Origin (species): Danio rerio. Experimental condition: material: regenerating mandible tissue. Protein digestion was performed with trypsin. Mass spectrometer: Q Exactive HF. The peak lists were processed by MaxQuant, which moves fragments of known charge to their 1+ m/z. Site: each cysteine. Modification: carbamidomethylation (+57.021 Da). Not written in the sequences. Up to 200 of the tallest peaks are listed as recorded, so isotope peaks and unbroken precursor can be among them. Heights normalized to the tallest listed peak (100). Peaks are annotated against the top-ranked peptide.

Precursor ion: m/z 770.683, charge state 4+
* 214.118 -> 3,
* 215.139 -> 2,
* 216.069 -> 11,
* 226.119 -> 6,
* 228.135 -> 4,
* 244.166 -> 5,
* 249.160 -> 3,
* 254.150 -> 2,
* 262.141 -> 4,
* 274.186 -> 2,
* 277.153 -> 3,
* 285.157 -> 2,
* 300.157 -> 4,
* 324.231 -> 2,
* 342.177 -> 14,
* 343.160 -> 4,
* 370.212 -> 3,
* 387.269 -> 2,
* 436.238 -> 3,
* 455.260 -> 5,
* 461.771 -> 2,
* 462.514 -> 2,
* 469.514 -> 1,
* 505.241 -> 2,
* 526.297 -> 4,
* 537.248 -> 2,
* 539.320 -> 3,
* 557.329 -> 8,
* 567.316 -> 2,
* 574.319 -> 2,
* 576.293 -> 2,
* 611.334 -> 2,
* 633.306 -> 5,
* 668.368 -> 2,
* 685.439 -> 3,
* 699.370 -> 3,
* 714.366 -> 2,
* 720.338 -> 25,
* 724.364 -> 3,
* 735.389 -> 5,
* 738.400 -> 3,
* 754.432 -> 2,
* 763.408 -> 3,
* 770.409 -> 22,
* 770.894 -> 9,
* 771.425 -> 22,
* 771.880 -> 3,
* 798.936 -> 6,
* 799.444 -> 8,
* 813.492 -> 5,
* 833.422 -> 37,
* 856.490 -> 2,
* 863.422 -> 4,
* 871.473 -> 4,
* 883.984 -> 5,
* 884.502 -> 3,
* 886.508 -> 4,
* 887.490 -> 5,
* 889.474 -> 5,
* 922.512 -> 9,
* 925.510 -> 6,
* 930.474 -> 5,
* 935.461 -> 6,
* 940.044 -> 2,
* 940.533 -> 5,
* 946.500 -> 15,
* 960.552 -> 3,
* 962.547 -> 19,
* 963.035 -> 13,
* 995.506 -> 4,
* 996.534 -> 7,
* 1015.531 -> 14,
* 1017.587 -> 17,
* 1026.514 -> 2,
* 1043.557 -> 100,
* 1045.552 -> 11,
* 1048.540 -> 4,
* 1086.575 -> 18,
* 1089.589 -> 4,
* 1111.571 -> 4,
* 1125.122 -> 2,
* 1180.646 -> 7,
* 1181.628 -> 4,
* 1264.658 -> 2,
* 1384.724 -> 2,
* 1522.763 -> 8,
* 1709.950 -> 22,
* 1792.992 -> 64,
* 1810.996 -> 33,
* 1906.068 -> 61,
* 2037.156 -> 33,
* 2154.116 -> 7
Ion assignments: 214.12 internal VN, 215.14 internal IT, 244.17 y2, 324.23 internal IIP, 505.24 y4, 539.32 internal PLISQ, 633.31 y5, 720.34 y6, 798.94 b17^2+, 799.44 b17^2+ M+1, 833.42 y7, 922.51 b9, 946.50 y8, 962.55 b20^2+, 1043.56 y9, 1709.95 b18, 1792.99 b19-18, 1811.00 b19, 1906.07 b20-18, 2037.16 b21
ID: GLDPARVNVPVVGGHAGITIIPLISQCTPK
Match probability: 0.90
Mods: only the fixed ones
Chemical formula: C137H231N39O39S
Matched intensity: 55%
Cleavages seen: 12 of 29
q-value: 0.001
Protein's organism: Danio rerio
Measured neutral mass: 3078.703 Da